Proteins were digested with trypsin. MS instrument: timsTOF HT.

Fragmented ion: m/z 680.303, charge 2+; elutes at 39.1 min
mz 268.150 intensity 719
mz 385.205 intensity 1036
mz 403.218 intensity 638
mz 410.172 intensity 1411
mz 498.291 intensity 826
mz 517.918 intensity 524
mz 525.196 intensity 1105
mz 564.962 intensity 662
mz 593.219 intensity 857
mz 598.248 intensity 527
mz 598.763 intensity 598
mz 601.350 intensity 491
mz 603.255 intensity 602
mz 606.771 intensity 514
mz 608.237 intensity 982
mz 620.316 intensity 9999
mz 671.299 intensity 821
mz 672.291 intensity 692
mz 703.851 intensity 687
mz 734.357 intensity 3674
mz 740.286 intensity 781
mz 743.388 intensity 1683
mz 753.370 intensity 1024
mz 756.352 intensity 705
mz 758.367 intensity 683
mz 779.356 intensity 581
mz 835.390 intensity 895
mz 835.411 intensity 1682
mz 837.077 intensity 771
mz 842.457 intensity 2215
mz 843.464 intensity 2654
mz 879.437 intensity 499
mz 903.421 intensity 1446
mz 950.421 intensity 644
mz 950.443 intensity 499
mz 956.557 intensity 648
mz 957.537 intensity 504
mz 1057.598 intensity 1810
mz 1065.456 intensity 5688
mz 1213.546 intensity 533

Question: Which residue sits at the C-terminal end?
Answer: Arginine, R.

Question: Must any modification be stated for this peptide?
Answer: No.

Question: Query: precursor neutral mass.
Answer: By the relation M = (m/z − 1.00728) × 2, M is 1358.591 Da.

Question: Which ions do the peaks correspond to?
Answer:
620.32 → y5
734.36 → y6 +N
835.41 → y7 +T
950.44 → y8 +D
1065.46 → y9 +D
606.77 → y10++ +F
410.17 → b3 +FFD
525.20 → b4 +D
740.29 → b6 +TN
598.25 → y10-NH3++
608.24 → b5-H2O
671.30 → precursor-H2O++

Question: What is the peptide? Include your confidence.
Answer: FFDDTNPSNFR
Posterior probability: 0.99

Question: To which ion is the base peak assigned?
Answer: Identity of m/z 620.316: y5 - the last 5 residues (PSNFR), charge 1+.